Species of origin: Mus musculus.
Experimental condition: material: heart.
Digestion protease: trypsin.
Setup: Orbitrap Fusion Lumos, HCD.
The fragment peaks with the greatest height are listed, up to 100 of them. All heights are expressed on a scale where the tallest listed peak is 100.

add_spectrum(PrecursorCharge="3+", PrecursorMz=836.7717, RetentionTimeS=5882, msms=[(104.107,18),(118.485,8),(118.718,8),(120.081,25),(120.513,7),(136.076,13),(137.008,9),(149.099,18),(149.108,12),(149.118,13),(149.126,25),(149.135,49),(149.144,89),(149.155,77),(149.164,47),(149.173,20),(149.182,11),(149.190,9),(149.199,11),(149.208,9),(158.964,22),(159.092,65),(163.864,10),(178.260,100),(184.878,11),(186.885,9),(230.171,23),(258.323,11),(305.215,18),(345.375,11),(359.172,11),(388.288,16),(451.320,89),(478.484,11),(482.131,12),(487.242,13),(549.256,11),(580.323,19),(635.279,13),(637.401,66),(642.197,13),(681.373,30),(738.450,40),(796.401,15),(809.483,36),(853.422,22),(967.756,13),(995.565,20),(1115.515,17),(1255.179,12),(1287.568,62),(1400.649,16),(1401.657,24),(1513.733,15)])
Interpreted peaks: 120.081 [Imm-F]; 159.092 [Imm-W]; 305.215 [whole tag]; 359.172 [int WAT]; 451.320 [y1]; 580.323 [b3]; 637.401 [y2]; 681.373 [b4]; 738.450 [y3]; 796.401 [b5]; 809.483 [y4]; 853.422 [b6]; 995.565 [y5]; 1115.515 [b8]; 1287.568 [b10]; 1400.649 [b11]; 1401.657 [b11 isotope]; 1513.733 [b12]
First choice: (tmtpro)-SSTTN(deam)GFDDGIIWATWK(tmtpro), 99%
Mods: a TMTpro tag on the N-terminus, deamidation on N5 and a TMTpro tag on K17; Calculated monoisotopic mass: 2507.2830 Da; Error: +4.1 ppm; Share of listed intensity explained: 43%; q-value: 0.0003; Taxon: Mus musculus; Precursor neutral mass: 2507.293 Da; Stretches of unproven order: S1-T3, F7-D8, D9-G10